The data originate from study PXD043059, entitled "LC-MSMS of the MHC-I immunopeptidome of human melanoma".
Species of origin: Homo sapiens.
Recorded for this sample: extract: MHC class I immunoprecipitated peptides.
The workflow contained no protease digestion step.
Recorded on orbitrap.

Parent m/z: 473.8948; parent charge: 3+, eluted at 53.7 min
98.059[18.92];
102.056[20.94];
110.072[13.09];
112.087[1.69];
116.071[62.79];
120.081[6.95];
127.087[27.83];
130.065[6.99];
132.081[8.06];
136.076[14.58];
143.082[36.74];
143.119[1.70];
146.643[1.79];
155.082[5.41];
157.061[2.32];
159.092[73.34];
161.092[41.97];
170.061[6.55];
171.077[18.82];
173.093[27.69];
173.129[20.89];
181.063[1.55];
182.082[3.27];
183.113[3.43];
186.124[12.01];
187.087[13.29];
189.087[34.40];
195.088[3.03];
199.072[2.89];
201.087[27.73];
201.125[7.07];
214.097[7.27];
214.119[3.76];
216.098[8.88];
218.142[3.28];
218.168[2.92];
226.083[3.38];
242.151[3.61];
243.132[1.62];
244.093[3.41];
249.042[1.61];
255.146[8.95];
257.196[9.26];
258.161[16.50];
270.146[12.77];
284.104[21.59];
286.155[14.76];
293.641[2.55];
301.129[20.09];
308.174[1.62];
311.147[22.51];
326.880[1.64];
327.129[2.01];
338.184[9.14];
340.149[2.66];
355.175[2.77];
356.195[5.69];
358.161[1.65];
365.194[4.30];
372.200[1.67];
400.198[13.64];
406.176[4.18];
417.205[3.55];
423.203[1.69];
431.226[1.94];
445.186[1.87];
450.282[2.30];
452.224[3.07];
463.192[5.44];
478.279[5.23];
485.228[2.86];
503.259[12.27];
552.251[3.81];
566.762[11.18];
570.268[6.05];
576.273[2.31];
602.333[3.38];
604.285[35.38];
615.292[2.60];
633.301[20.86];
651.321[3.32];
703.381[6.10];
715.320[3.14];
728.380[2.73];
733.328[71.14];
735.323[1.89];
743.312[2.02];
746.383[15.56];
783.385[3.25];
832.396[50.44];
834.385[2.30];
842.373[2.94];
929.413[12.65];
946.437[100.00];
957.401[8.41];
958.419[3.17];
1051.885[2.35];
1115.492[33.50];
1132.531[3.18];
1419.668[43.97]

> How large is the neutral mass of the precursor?
1418.663 Da, which is the difference m/z − 1.00728 multiplied by 3.

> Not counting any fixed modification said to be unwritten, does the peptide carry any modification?
No.

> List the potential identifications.
STVWNVEEHRY (confident)

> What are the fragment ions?
102.056 immonium E | 110.072 immonium H | 112.087 immonium R-NH3 | 136.076 immonium Y | 159.092 immonium W | 161.092 a2 | 171.077 b2-H2O | 173.129 internal TV-CO | 182.082 y1 | 183.113 internal TV-H2O | 186.124 internal NV-CO | 189.087 b2 | 201.125 internal TV | 214.119 internal NV | 258.161 internal VW-CO | 270.146 b3-H2O | 286.155 internal VW | 293.641 y4-H2O^2 | 301.129 internal WN | 338.184 y2 | 358.161 y5-H2O^2 | 400.198 internal VWN | 552.251 internal EEHR | 566.762 y8^2 | 570.268 b5-H2O | 604.285 y4 | 715.320 y5-H2O | 733.328 y5 | 832.396 y6 | 929.413 y7-NH3 | 946.437 y7 | 1115.492 y8-NH3 | 1132.531 y8 | 1419.668 precursor